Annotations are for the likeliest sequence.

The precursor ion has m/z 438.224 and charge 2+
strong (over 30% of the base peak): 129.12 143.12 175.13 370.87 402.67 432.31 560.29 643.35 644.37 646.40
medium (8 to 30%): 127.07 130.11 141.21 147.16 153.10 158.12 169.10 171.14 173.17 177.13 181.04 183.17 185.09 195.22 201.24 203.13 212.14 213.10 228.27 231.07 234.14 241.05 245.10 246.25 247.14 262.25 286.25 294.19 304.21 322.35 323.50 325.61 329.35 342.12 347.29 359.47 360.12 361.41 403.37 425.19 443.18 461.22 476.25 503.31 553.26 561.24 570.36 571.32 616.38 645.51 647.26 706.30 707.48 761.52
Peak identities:
| m/z | ion |
|---|---|
| 141.21 | a2+ |
| 158.12 | y1-NH3+ |
| 169.10 | b2+ |
| 175.13 | y1+ |
| 262.25 | y2+ |
| 402.67 | y8++ |
| 432.31 | y4+ |
| 503.31 | y5+ |
| 560.29 | y6+ |
| 561.24 | y6+ iso1 |
| 707.48 | y7+ |
Potential peptides:
  APM[+15.9949]GAGISR (0.99)
Molecular formula: C35H62N12O12S | Calculated mass: 874.4331 Da | Bond coverage: 7 of 8 | Residues whose order the peaks leave open: G6-I7

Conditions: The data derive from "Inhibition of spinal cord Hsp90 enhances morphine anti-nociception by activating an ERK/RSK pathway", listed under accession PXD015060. The sample is from Mus musculus. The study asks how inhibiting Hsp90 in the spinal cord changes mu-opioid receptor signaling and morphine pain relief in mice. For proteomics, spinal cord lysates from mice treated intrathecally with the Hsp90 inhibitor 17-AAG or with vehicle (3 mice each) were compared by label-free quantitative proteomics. Recorded for this sample: material: spinal cord lysate; extract: SDS-PAGE gel slice, in-gel trypsin digest. Recorded on Orbitrap Fusion Lumos. Fragment masses are of low resolution, good to about 0.5 m/z.